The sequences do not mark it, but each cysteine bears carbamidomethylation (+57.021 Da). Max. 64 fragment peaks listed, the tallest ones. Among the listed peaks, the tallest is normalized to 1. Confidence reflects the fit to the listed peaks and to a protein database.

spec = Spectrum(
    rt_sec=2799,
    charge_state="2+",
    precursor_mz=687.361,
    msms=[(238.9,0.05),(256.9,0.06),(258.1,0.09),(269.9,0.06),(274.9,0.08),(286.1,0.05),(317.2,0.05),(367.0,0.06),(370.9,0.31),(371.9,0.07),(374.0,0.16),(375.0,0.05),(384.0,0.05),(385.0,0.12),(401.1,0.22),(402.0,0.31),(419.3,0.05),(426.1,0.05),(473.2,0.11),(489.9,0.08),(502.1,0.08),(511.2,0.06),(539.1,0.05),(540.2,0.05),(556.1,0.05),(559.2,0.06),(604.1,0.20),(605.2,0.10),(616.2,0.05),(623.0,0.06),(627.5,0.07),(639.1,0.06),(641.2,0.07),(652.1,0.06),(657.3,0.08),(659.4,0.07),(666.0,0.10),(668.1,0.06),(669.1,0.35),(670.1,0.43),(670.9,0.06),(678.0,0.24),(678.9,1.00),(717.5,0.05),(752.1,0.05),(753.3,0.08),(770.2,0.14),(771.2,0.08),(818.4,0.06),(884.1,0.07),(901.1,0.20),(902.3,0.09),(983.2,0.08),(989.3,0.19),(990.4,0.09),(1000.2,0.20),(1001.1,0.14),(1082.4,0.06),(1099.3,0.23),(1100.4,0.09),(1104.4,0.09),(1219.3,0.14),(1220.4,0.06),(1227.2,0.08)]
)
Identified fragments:
| m/z | ion |
|---|---|
| 256.9 | y2-H2O |
| 269.9 | b2 |
| 274.9 | y2 |
| 367.0 | b3-H2O |
| 374.0 | y3 |
| 375.0 | y3 13C |
| 385.0 | b3 |
| 473.2 | y4 |
| 556.1 | b5 |
| 604.1 | y5 |
| 605.2 | y5 13C |
| 639.1 | b6-H2O |
| 678.0 | prec-H2O++ |
| 752.1 | b7-H2O |
| 770.2 | b7 |
| 771.2 | b7 13C |
| 884.1 | b8-NH3 |
| 901.1 | b8 |
| 983.2 | b9-NH3 |
| 989.3 | y9 |
| 990.4 | y9 13C |
| 1000.2 | b9 |
| 1001.1 | b9 13C |
| 1082.4 | b10-NH3 |
| 1099.3 | b10 |
| 1100.4 | b10 13C |
| 1104.4 | y10 |
| 1219.3 | y11 |
| 1220.4 | y11 13C |
| 1227.2 | b11 |
Candidate sequences: {"[+26.0157]-KDDGNTIMVVQK": "85%"}
Share of listed intensity explained: 43%; Bond coverage: 9 of 11; Protein's organism: Escherichia coli; Measured neutral mass: 1372.707 Da; Stretches of unproven order: G4-N5, T6-I7

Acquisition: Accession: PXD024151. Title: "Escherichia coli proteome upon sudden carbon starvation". Species: Escherichia coli. Recorded for this sample: material: cells. Protease: trypsin. Fragment spectra were generated by CID and measured on LTQ Orbitrap Elite. Fragment tolerance: 0.5 m/z.